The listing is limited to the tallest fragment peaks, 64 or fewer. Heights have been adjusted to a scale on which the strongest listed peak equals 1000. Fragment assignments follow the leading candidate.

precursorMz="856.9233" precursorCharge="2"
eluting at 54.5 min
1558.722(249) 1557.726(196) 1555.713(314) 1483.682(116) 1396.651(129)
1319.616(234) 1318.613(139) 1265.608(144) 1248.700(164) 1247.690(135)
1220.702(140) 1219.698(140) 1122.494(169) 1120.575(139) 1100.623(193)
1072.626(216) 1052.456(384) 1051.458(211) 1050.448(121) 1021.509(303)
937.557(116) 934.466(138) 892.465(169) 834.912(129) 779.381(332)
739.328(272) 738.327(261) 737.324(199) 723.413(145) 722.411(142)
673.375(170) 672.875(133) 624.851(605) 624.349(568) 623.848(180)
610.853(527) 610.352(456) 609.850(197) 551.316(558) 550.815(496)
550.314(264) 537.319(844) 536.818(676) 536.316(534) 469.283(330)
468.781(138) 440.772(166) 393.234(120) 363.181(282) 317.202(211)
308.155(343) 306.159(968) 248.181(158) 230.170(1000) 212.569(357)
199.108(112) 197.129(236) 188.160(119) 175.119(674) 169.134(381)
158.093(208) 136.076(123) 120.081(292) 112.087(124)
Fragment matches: 175.119 y1; 306.159 y2; 363.181 y3; 934.466 y8; 1265.608 y11; 1396.651 y12; 317.202 b1; 779.381 b5; 892.465 b6; 1021.509 b7; 1120.575 b8; 158.093 y1-NH3; 112.087 immonium R-NH3; 230.170 cleaved tag
Rank 1: (tmt)-SMTTELEVTEGMR (confidence 99%)
Chemical formula: C67[13C]4H122N17[15N]O26S2
Mass error: -0.2 ppm
Intensity explained: 26%
Cleavages seen: 9 of 12
Residues the ladder does not order: T3-E5, T9-E10

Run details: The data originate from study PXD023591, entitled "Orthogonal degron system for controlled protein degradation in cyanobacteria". The specimen is from Synechococcus elongatus PCC 7942 = FACHB-805. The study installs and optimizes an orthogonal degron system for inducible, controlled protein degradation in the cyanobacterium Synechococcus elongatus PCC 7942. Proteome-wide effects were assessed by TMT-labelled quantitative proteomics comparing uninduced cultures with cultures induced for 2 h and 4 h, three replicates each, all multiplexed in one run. Recorded for this sample: strain: PCC 7942; method: TMT labelling, nanoLC-MS/MS Q Exactive HF-X, HCD DDA; mixed conditions: uninduced, 2 h induced, 4 h induced degron system (3 replicates each). Protein cleavage by trypsin.